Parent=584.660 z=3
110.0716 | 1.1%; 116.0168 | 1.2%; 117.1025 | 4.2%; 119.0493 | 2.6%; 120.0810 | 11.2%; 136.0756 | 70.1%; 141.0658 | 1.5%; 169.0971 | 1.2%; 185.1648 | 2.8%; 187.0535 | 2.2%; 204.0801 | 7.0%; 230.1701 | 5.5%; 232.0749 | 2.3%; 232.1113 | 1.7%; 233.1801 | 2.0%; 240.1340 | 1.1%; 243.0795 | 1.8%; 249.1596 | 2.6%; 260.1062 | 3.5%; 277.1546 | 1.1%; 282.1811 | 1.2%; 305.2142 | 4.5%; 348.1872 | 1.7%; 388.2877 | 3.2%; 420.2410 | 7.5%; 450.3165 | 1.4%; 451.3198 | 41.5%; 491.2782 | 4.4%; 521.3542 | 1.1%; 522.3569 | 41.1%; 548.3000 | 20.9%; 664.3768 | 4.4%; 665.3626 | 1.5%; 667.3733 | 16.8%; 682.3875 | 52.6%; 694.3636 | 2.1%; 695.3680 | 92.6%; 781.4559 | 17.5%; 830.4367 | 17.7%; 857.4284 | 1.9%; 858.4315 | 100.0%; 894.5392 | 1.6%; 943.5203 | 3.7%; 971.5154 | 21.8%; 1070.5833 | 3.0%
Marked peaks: 451.3198: y(1), 522.3569: y(2), 682.3875: y(3), 781.4559: y(4), 894.5392: y(5), 420.2410: b(1), 491.2782: b(2), 548.3000: b(3), 695.3680: b(4), 858.4315: b(5), 971.5154: b(6), 1070.5833: b(7), 664.3768: y(3)-H2O, 665.3626: y(3)-NH3, 667.3733: a(4), 830.4367: a(5), 943.5203: a(6), 204.0801: internal C[Carbamidomethyl]A-CO, 232.0749: internal C[Carbamidomethyl]A, 232.1113: internal VC[Carbamidomethyl]-CO, 249.1596: internal YI-CO, 260.1062: internal VC[Carbamidomethyl], 277.1546: internal YI, 120.0810: imm(F), 136.0756: imm(Y), 305.2142: cleaved tag
Hits:
#1 [TMTpro]-DAGFYIVC[Carbamidomethyl]AK[TMTpro] - secure
Mods: a TMTpro tag on the N-terminus, carbamidomethylation on C8 and a TMTpro tag on K10 | Theoretical neutral mass: 1750.9573 Da | Explained intensity: 93% | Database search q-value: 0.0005 | Protein match: Titin (TTN, A0A9F5I8Y1)

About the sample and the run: Sample source (organism): Python bivittatus. Protein cleavage by trypsin. The spectra were recorded on Q Exactive HF-X. Fragment m/z values are singly charged equivalents where a charge could be assigned, and as recorded otherwise.